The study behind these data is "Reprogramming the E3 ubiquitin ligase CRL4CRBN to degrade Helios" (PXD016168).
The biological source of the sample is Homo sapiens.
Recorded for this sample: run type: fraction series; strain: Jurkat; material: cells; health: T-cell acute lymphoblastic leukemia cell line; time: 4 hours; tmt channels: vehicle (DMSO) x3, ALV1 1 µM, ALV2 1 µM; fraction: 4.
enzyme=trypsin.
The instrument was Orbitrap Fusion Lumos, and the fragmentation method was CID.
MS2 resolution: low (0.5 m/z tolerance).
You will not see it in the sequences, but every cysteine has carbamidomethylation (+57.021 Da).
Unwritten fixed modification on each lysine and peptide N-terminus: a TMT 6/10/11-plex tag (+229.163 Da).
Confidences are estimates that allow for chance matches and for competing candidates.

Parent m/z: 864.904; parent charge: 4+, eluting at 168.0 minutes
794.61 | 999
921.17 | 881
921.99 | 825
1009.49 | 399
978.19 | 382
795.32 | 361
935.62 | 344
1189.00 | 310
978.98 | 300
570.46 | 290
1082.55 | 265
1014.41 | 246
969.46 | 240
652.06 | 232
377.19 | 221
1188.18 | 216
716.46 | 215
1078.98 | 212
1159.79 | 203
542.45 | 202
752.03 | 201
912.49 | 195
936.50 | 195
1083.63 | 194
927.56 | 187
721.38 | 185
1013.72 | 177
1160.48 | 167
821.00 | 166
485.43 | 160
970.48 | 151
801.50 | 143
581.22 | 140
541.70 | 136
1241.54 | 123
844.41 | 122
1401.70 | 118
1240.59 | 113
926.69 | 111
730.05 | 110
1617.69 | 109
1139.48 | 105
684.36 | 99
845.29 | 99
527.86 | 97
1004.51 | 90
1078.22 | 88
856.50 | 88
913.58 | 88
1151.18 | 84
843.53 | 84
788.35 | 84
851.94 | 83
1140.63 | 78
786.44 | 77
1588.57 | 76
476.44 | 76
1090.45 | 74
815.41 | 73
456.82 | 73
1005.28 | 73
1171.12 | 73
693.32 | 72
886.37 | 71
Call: FPPLGGGGGIGYEANPGVPPATM[Oxidation]SGSMMGSDM[Oxidation]R
P(correct): 0.30
Runners-up: FPPLGGGGGIGYEANPGVPPATMSGSMM[Oxidation]GSDM[Oxidation]R [0.25]; FPPLGGGGGIGYEANPGVPPATMSGSM[Oxidation]MGSDM[Oxidation]R [0.25]; FPPLGGGGGIGYEANPGVPPATMSGSM[Oxidation]M[Oxidation]GSDMR [0.05]; other [0.15]
The fragments leave the site open.
Neutral mass: 3455.587 Da
Identified fragments, assuming the first: b1+ = 377.19 | b11++ = 570.46 | y5+ = 581.22 | b4+ = 684.36 | b13++ = 716.46 | b14++ = 752.03 | y15++ = 794.61 | b17++ = 886.37 | b8+ = 912.49 | b8+ isotope = 913.58 | y18++ = 921.17 | b18-H2O++ = 926.69 | b18++ = 935.62 | b9+ = 969.46 | b9+ isotope = 970.48 | y19++ = 978.19 | y20-H2O++ = 1004.51 | y20++ = 1013.72 | y21++ = 1078.22 | b10+ = 1082.55 | b10+ isotope = 1083.63 | b11+ = 1139.48 | b11+ isotope = 1140.63 | y22++ = 1159.79 | y23++ = 1188.18